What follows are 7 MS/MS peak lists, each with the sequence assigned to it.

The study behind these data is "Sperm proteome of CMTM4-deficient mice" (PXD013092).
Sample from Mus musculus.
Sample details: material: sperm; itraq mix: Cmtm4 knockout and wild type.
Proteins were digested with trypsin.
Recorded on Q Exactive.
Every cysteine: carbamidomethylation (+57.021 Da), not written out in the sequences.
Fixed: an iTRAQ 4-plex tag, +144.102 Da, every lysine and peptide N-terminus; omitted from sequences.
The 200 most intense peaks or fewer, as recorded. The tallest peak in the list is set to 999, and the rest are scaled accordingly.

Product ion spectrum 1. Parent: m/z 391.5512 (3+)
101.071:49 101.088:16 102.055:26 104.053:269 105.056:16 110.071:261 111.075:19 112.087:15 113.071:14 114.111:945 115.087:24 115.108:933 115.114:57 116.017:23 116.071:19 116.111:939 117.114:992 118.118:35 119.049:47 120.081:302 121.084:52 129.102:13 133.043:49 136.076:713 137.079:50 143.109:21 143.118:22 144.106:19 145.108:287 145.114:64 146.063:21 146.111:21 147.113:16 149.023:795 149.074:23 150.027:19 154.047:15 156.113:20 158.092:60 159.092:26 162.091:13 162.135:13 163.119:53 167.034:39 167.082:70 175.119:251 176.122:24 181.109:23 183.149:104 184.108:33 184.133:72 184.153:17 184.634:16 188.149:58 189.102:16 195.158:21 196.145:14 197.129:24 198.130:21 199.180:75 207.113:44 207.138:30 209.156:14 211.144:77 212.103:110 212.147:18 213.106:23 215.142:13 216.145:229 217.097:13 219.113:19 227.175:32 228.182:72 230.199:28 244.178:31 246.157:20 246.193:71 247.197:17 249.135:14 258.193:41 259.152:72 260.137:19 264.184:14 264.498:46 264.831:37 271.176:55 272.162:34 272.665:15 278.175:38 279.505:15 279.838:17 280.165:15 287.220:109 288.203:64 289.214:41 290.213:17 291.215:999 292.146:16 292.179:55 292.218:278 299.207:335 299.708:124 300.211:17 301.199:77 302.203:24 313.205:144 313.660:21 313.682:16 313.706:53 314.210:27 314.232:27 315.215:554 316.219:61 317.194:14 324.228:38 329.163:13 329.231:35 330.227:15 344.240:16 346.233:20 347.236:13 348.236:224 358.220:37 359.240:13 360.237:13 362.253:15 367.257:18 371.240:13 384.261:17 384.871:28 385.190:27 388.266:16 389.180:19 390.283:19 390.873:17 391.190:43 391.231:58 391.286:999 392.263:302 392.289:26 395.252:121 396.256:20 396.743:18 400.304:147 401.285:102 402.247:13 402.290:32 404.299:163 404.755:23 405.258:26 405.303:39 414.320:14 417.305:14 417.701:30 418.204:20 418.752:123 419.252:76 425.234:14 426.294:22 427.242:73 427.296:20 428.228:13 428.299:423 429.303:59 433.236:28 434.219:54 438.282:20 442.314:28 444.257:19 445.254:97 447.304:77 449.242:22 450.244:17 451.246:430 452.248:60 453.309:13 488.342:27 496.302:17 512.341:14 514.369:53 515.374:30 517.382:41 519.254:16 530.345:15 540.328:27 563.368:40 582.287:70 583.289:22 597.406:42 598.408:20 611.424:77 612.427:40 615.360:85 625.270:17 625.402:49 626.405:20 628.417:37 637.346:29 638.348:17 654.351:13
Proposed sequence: AVLYMCK
Probability correct: 0.95
Modified residues: only the fixed ones
Calculated monoisotopic mass: 1171.6337 Da
Precursor mass error: -1.6 ppm
Bonds covered: 6 of 6
From protein: Prostaglandin-H2 D-isomerase (Ptgds, O09114)
Organism: Mus musculus
Identified fragments: 104.053 = Imm-M, 105.056 = Imm-M iso1, 114.111 = tag reporter, 115.108 = tag reporter, 115.114 = tag reporter, 116.111 = tag reporter, 117.114 = tag reporter, 118.118 = tag reporter iso1, 133.043 = Imm-C(cam), 136.076 = Imm-Y, 137.079 = Imm-Y iso1, 145.108 = tag ion, 146.111 = tag ion iso1, 188.149 = a1, 216.145 = b1, 287.220 = a2, 291.215 = y1, 292.218 = y1 iso1, 315.215 = b2, 316.219 = b2 iso1, 400.304 = a3, 428.299 = b3, 429.303 = b3 iso1, 433.236 = y2-H2O, 434.219 = y2-NH3, 451.246 = y2, 452.248 = y2 iso1, 582.287 = y3, 583.289 = y3 iso1

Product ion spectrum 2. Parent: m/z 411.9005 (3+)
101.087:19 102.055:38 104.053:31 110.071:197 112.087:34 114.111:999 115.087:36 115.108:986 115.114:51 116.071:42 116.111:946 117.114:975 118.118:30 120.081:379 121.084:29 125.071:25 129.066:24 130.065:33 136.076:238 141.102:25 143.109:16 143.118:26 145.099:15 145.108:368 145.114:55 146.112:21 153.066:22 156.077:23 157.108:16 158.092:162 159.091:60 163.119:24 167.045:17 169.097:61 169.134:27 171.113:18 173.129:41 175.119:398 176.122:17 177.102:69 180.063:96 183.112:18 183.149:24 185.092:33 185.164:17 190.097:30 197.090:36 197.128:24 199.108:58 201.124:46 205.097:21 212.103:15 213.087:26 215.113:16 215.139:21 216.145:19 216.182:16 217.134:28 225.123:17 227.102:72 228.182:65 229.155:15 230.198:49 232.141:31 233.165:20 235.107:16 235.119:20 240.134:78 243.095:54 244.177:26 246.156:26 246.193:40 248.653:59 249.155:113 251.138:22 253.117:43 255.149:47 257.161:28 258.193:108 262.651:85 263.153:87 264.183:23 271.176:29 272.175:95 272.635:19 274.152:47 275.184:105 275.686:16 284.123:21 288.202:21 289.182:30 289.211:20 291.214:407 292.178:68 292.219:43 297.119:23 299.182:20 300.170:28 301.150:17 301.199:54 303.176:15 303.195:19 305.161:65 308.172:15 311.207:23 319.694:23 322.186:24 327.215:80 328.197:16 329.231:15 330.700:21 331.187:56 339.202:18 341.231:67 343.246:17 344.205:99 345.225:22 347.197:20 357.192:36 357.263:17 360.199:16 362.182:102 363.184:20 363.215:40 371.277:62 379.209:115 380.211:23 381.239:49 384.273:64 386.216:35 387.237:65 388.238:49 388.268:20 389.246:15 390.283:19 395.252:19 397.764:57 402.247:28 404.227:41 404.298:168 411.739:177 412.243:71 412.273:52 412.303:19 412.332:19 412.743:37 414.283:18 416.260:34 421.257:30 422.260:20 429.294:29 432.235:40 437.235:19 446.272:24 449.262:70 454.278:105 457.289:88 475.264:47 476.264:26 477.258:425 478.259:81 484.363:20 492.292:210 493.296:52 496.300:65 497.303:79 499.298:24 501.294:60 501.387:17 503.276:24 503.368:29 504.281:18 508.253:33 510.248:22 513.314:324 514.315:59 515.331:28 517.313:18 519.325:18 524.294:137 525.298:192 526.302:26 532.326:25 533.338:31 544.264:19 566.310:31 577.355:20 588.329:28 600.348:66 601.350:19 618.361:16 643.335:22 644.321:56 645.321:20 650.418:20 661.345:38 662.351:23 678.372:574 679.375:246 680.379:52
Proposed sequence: FANPFPAAVR
Probability correct: 0.98
Modified residues: only the fixed ones
Calculated monoisotopic mass: 1232.6788 Da
Precursor mass error: +0.7 ppm
Bonds covered: 7 of 9
From protein: Propionyl-CoA carboxylase beta chain, mitochondrial (Pccb, Q99MN9)
Organism: Mus musculus
Identified fragments: 112.087 = Imm-R-NH3, 114.111 = tag reporter, 115.108 = tag reporter, 115.114 = tag reporter, 116.111 = tag reporter, 117.114 = tag reporter, 118.118 = tag reporter iso1, 120.081 = Imm-F, 121.084 = Imm-F iso1, 145.108 = tag ion, 146.112 = tag ion iso1, 157.108 = y1-H2O, 158.092 = y1-NH3, 175.119 = y1, 176.122 = y1 iso1, 240.134 = int PAA, 257.161 = y5++, 264.183 = a1, 292.178 = b1, 327.215 = y3-H2O, 328.197 = y3-NH3, 339.202 = int PAAV, 345.225 = y3, 363.215 = b2, 416.260 = y4, 449.262 = a3, 477.258 = b3, 478.259 = b3 iso1, 513.314 = y5, 514.315 = y5 iso1

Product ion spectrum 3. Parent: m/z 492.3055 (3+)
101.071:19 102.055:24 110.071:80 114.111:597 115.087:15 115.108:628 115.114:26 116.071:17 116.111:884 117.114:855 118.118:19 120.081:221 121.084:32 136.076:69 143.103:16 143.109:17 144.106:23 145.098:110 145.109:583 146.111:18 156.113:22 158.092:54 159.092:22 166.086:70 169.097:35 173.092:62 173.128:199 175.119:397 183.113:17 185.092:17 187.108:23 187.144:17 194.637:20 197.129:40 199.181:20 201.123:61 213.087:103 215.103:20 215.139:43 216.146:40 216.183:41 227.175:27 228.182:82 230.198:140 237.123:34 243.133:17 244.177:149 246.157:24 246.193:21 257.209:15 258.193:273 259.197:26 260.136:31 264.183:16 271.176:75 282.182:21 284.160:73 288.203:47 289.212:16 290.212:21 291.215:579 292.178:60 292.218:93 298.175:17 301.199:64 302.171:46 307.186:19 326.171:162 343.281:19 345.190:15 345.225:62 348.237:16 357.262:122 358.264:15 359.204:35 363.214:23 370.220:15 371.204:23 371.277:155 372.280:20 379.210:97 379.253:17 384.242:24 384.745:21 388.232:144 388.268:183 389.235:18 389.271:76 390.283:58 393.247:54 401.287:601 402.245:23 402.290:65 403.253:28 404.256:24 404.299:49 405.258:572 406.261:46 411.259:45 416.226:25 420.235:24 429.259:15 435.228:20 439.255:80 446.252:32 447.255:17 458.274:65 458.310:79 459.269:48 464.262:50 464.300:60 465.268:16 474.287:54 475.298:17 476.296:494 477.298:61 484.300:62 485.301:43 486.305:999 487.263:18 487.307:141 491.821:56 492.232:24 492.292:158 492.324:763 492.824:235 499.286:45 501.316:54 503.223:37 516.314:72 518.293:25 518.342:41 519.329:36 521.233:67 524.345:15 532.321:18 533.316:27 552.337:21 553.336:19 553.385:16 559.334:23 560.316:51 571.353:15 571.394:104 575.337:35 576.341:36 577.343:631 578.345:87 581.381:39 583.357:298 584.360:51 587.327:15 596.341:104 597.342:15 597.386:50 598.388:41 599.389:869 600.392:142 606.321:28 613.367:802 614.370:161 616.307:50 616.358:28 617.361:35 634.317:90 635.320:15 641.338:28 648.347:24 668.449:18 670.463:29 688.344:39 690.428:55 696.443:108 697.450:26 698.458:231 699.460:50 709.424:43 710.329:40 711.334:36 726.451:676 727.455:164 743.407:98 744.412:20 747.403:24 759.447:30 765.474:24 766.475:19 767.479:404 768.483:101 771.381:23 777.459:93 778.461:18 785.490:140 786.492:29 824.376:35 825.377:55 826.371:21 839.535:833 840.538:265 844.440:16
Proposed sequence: VLELVSITANK
Probability correct: 0.99
Modified residues: only the fixed ones
Calculated monoisotopic mass: 1473.9010 Da
Precursor mass error: -4.3 ppm
Bonds covered: 10 of 10
From protein: Serine hydroxymethyltransferase, mitochondrial (Shmt2, Q9CZN7)
Organism: Mus musculus
Identified fragments: 102.055 = Imm-E, 114.111 = tag reporter, 115.108 = tag reporter, 115.114 = tag reporter, 116.111 = tag reporter, 117.114 = tag reporter, 118.118 = tag reporter iso1, 145.109 = tag ion, 146.111 = tag ion iso1, 216.183 = a1, 244.177 = b1, 284.160 = int SIT-H2O, 291.215 = y1, 292.218 = y1 iso1, 302.171 = int SIT, 357.262 = b2, 358.264 = b2 iso1, 388.232 = y2-NH3, 389.235 = y2-NH3 iso1, 405.258 = y2, 406.261 = y2 iso1, 458.310 = a3, 459.269 = y3-NH3, 476.296 = y3, 477.298 = y3 iso1, 486.305 = b3, 487.307 = b3 iso1, 559.334 = y4-H2O, 560.316 = y4-NH3, 571.394 = a4, 577.343 = y4, 578.345 = y4 iso1, 581.381 = b4-H2O, 599.389 = b4, 600.392 = b4 iso1, 670.463 = a5, 690.428 = y5, 698.458 = b5, 699.460 = b5 iso1, 759.447 = y6-H2O, 767.479 = b6-H2O, 768.483 = b6-H2O iso1, 777.459 = y6, 778.461 = y6 iso1, 785.490 = b6, 786.492 = b6 iso1

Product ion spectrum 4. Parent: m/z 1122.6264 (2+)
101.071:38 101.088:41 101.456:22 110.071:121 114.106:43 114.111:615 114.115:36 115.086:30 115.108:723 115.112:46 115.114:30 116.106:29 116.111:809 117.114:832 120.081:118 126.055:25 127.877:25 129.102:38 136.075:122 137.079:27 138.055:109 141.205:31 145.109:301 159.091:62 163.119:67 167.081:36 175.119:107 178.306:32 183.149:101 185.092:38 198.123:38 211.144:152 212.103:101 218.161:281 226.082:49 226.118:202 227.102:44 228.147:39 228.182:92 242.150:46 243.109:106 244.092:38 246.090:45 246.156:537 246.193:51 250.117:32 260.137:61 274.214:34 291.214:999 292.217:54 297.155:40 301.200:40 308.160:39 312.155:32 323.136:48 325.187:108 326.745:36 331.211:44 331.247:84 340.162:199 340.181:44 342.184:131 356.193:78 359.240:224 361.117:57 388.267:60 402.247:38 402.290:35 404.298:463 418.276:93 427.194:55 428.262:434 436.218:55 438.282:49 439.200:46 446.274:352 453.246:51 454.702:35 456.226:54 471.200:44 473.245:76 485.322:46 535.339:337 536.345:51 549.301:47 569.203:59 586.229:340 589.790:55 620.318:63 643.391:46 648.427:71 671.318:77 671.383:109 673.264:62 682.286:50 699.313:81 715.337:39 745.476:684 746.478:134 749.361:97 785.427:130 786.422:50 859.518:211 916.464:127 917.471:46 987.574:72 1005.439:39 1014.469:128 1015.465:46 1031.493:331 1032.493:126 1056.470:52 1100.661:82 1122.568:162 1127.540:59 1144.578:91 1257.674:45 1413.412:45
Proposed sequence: TISPQNMDILQNPLMIK
Probability correct: 0.90
Modified residues: only the fixed ones
Calculated monoisotopic mass: 2243.2261 Da
Precursor mass error: +5.4 ppm
Bonds covered: 15 of 16
From protein: Alpha-N-acetylgalactosaminidase (Naga, Q9QWR8)
Organism: Mus musculus
Identified fragments: 101.071 = Imm-Q, 114.106 = tag reporter, 114.111 = tag reporter, 114.115 = tag reporter, 115.108 = tag reporter, 115.112 = tag reporter, 115.114 = tag reporter, 116.106 = tag reporter, 116.111 = tag reporter, 117.114 = tag reporter, 145.109 = tag ion, 167.081 = int SP-H2O, 183.149 = int PL-CO, 185.092 = int SP, 198.123 = int PQ-CO, 211.144 = int PL, 212.103 = int NP, 218.161 = a1, 226.118 = int PQ, 242.150 = int LQ, 243.109 = int QN, 246.090 = int NM, 246.156 = b1, 291.214 = y1, 292.217 = y1 iso1, 325.187 = int NPL, 331.247 = a2, 340.162 = int PQN, 342.184 = int PLM, 356.193 = int LQN, 359.240 = b2, 361.117 = int NMD, 404.298 = y2, 418.276 = a3, 427.194 = int SPQN, 428.262 = b3-H2O, 446.274 = b3, 453.246 = int LQNP, 456.226 = int NPLM, 471.200 = int PQNM, 473.245 = int MDIL, 535.339 = y3, 536.345 = y3 iso1, 586.229 = int PQNMD, 643.391 = a5, 648.427 = y4, 671.383 = b5, 699.313 = int PQNMDI, 745.476 = y5, 746.478 = y5 iso1, 785.427 = b6, 859.518 = y6, 916.464 = b7, 917.471 = b7 iso1, 987.574 = y7, 1014.469 = b8-NH3, 1015.465 = b8-NH3 iso1, 1031.493 = b8, 1032.493 = b8 iso1, 1100.661 = y8, 1144.578 = b9

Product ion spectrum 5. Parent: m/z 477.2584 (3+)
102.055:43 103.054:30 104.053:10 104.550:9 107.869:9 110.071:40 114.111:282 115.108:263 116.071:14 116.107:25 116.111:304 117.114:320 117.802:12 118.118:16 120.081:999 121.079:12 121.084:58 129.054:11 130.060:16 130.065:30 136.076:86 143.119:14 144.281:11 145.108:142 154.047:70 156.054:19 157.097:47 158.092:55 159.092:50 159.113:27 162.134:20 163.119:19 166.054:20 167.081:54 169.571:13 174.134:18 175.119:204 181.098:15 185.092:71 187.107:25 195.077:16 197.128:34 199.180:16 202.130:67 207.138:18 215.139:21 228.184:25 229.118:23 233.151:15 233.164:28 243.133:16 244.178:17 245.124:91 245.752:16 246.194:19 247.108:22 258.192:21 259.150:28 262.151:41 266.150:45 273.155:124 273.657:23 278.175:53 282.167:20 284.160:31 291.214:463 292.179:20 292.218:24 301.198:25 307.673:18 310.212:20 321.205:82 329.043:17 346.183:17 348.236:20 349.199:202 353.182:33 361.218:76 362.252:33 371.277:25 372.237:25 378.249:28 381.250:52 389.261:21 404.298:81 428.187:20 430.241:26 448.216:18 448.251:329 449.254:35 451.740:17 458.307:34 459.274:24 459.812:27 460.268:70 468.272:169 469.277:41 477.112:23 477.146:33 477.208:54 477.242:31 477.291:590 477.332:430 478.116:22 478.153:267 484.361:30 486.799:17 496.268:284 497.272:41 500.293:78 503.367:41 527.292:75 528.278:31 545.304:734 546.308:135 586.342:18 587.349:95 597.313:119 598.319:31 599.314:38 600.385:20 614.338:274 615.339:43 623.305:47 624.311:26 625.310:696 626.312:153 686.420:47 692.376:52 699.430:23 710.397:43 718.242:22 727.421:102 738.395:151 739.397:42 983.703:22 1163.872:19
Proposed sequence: GFFELFPSVSR
Probability correct: 0.99
Modified residues: only the fixed ones
Calculated monoisotopic mass: 1428.7523 Da
Precursor mass error: +0.7 ppm
Bonds covered: 10 of 10
Identified fragments: 102.055 = Imm-E, 114.111 = tag reporter, 115.108 = tag reporter, 116.107 = tag reporter, 116.111 = tag reporter, 117.114 = tag reporter, 118.118 = tag reporter iso1, 120.081 = Imm-F, 121.084 = Imm-F iso1, 145.108 = tag ion, 157.097 = int PS-CO, 158.092 = y1-NH3, 159.113 = int SV-CO, 167.081 = int PS-H2O, 174.134 = a1, 175.119 = y1, 185.092 = int PS, 187.107 = int SV, 202.130 = b1, 215.139 = int EL-CO, 243.133 = int EL, 245.124 = y2-NH3, 262.151 = y2, 266.150 = int PSV-H2O, 273.155 = y5++, 273.657 = y5++ iso1, 284.160 = int PSV, 321.205 = a2, 349.199 = b2, 361.218 = y3, 430.241 = y4-H2O, 448.251 = y4, 449.254 = y4 iso1, 468.272 = a3, 469.277 = a3 iso1, 496.268 = b3, 497.272 = b3 iso1, 527.292 = y5-H2O, 528.278 = y5-NH3, 545.304 = y5, 546.308 = y5 iso1, 597.313 = a4, 598.319 = a4 iso1, 625.310 = b4, 626.312 = b4 iso1, 692.376 = y6, 710.397 = a5, 738.395 = b5, 739.397 = b5 iso1

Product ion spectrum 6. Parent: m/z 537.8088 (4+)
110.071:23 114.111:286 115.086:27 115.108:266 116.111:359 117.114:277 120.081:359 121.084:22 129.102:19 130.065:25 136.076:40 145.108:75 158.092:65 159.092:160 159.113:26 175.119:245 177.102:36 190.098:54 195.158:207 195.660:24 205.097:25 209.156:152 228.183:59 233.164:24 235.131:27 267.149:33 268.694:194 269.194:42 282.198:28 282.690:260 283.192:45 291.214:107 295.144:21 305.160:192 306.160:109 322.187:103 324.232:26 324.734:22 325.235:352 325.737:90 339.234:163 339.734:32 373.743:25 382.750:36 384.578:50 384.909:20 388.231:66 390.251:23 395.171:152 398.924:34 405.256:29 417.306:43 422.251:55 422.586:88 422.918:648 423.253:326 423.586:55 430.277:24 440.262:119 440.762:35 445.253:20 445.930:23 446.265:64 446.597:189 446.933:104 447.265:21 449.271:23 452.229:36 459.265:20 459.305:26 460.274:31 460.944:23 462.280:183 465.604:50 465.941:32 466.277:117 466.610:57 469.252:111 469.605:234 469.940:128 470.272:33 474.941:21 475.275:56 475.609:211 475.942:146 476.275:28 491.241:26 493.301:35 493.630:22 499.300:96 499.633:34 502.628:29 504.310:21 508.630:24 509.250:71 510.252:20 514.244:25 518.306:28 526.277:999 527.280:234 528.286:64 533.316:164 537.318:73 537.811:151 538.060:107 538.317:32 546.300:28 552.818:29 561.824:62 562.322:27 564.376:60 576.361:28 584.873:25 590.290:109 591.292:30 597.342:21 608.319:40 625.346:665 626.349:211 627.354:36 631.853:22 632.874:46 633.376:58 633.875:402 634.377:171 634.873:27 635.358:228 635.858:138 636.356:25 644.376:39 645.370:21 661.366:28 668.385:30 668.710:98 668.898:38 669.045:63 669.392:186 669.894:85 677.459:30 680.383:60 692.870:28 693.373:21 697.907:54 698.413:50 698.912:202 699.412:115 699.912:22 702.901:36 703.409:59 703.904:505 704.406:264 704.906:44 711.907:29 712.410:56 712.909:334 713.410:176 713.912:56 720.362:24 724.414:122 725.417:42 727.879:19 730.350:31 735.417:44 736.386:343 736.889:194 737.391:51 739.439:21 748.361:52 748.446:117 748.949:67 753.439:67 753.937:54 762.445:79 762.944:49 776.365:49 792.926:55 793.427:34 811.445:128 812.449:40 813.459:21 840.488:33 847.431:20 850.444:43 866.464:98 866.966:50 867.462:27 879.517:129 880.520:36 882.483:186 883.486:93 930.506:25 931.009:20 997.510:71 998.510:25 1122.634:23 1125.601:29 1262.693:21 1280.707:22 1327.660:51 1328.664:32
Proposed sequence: KFISDKDASVVGFFR
Probability correct: 0.99
Modified residues: only the fixed ones
Calculated monoisotopic mass: 2147.2104 Da
Precursor mass error: -2.0 ppm
Bonds covered: 14 of 14
From protein: Protein disulfide-isomerase A3 (Pdia3, P27773)
Organism: Mus musculus
Identified fragments: 114.111 = tag reporter, 115.108 = tag reporter, 116.111 = tag reporter, 117.114 = tag reporter, 120.081 = Imm-F, 121.084 = Imm-F iso1, 145.108 = tag ion, 158.092 = y1-NH3, 175.119 = y1, 177.102 = int GF-CO, 205.097 = int GF, 209.156 = b1++, 235.131 = y3++, 267.149 = int FF-CO, 282.690 = b2++, 283.192 = b2++ iso1, 295.144 = int FF, 305.160 = y2-NH3, 322.187 = y2, 339.234 = b3++, 339.734 = b3++ iso1, 373.743 = b4-H2O++, 382.750 = b4++, 384.578 = b6+++, 384.909 = b6+++ iso1, 388.231 = int DK, 417.306 = b1, 422.918 = b7+++, 423.253 = b7+++ iso1, 423.586 = b7+++ iso2, 440.262 = b5++, 440.762 = b5++ iso1, 446.597 = b8+++, 446.933 = b8+++ iso1, 447.265 = b8+++ iso2, 452.229 = y3-NH3, 459.265 = int KDA, 469.252 = y3, 475.609 = b9+++, 475.942 = b9+++ iso1, 476.275 = b9+++ iso2, 508.630 = b10+++, 509.250 = y4-NH3, 510.252 = y4-NH3 iso1, 526.277 = y4, 527.280 = y4 iso1, 528.286 = y4 iso2, 537.811 = parent++++, 538.060 = parent++++ iso1, 546.300 = int KDAS, 564.376 = b2, 576.361 = b6++, 590.290 = int SDKD, 591.292 = int SDKD iso1, 608.319 = y5-NH3, 625.346 = y5, 626.349 = y5 iso1, 627.354 = y5 iso2, 633.875 = b7++, 634.377 = b7++ iso1, 634.873 = b7++ iso2, 635.358 = y10++, 635.858 = y10++ iso1, 636.356 = y10++ iso2, 669.392 = b8++, 669.894 = b8++ iso1, 677.459 = b3, 692.870 = y11++, 693.373 = y11++ iso1, 703.904 = b9-H2O++, 704.406 = b9-H2O++ iso1, 704.906 = b9-H2O++ iso2, 712.909 = b9++, 713.410 = b9++ iso1, 713.912 = b9++ iso2, 724.414 = y6, 725.417 = y6 iso1, 727.879 = y12-NH3++, 736.386 = y12++, 736.889 = y12++ iso1, 737.391 = y12++ iso2, 753.439 = b10-H2O++, 753.937 = b10-H2O++ iso1, 762.445 = b10++, 762.944 = b10++ iso1, 792.926 = y13++, 793.427 = y13++ iso1, 811.445 = y7, 812.449 = y7 iso1, 813.459 = y7 iso2, 840.488 = b12++, 866.464 = y14++, 866.966 = y14++ iso1, 867.462 = y14++ iso2, 879.517 = b5, 880.520 = b5 iso1, 882.483 = y8, 883.486 = y8 iso1, 997.510 = y9, 998.510 = y9 iso1

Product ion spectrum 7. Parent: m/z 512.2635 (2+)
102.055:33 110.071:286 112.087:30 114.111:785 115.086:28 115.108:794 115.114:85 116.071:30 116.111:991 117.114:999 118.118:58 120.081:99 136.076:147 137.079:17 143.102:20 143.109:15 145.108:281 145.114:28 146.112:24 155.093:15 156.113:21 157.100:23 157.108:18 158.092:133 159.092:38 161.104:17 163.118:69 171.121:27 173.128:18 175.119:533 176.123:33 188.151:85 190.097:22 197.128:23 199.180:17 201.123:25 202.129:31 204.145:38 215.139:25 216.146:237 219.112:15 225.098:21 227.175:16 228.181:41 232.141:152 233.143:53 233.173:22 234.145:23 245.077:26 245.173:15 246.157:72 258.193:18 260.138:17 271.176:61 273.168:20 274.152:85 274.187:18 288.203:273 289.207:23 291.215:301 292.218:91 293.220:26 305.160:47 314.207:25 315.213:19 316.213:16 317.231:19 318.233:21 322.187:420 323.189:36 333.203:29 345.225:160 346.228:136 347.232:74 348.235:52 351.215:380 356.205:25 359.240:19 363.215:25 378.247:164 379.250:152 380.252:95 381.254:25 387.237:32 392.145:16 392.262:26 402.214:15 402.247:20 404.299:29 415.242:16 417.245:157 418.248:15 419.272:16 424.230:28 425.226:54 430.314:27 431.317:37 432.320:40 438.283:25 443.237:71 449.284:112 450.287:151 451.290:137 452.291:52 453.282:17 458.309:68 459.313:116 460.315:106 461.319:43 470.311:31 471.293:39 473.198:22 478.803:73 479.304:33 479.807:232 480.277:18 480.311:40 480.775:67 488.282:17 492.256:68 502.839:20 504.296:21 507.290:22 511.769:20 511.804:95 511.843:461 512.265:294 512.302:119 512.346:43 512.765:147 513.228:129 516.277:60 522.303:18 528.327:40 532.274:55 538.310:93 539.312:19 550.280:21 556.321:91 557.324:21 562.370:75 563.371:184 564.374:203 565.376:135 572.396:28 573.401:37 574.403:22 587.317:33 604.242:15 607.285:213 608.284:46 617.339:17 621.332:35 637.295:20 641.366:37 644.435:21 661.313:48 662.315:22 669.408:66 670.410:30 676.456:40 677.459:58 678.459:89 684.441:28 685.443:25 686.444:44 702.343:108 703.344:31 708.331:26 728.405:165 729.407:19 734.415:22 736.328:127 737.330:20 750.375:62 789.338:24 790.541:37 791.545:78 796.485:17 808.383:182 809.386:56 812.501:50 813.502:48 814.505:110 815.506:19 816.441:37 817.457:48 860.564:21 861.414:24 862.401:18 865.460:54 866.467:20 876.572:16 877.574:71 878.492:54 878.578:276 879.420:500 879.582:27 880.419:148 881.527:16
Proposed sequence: AFEDELR
Probability correct: 0.99
Modified residues: only the fixed ones
Calculated monoisotopic mass: 1022.5155 Da
Precursor mass error: -2.9 ppm
Bonds covered: 6 of 6
From protein: Spectrin beta chain, erythrocytic (Sptb, P15508)
Organism: Mus musculus
Identified fragments: 102.055 = Imm-E, 112.087 = Imm-R-NH3, 114.111 = tag reporter, 115.108 = tag reporter, 115.114 = tag reporter, 116.111 = tag reporter, 117.114 = tag reporter, 118.118 = tag reporter iso1, 120.081 = Imm-F, 145.108 = tag ion, 146.112 = tag ion iso1, 157.108 = y1-H2O, 158.092 = y1-NH3, 175.119 = y1, 176.123 = y1 iso1, 188.151 = a1, 216.146 = b1, 271.176 = y2-NH3, 288.203 = y2, 289.207 = y2 iso1, 363.215 = b2, 392.145 = int FED, 417.245 = y3, 418.248 = y3 iso1, 492.256 = b3, 512.265 = parent++, 512.765 = parent++ iso1, 532.274 = y4, 607.285 = b4, 608.284 = b4 iso1, 661.313 = y5, 662.315 = y5 iso1, 708.331 = a5, 736.328 = b5, 737.330 = b5 iso1, 808.383 = y6, 809.386 = y6 iso1